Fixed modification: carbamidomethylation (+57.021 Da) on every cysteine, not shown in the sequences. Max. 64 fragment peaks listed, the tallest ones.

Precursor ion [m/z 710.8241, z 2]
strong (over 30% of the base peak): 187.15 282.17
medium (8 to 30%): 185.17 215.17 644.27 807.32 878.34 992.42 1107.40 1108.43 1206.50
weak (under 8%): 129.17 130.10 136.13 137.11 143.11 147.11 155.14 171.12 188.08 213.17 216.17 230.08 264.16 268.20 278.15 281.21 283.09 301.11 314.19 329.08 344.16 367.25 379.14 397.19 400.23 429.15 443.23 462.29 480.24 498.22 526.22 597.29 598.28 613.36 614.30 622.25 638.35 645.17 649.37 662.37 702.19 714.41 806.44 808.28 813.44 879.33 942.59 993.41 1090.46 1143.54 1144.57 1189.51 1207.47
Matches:
#1 TLVDNAYSCDPR(+10) (99%)
Modified residues: a heavy SILAC label on R12
Formula: C52[13C]6H91N13[15N]4O22S
Calculated mass: 1419.6328 Da
Explained intensity: 73%
Protein match: DnaJ homolog subfamily C member 2 (DNAJC2, Q99543)
Position in protein: 268-279
Protein's organism: Homo sapiens
Precursor neutral mass: 1419.634 Da
Residues whose order the peaks leave open: T1-L2, S8-C9
Explained peaks: 136.13 immonium Y; 185.17 y1; 187.15 a2; 215.17 b2; 264.16 y2-H2O; 282.17 y2; 314.19 b3; 379.14 y3-H2O; 397.19 y3; 429.15 b4; 526.22 b5-NH3; 597.29 b6-NH3; 614.30 b6; 644.27 y5; 645.17 y5+i; 807.32 y6; 808.28 y6+i; 878.34 y7; 879.33 y7+i; 992.42 y8; 993.41 y8+i; 1090.46 y9-NH3; 1107.40 y9; 1108.43 y9+i; 1189.51 y10-NH3; 1206.50 y10; 1207.47 y10+i

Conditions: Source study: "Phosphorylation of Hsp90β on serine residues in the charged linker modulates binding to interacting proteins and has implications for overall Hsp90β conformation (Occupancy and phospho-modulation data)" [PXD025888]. organism=Homo sapiens. Measurements were performed with Orbitrap Fusion as the instrument. Fragment m/z values are accurate only to about 0.5.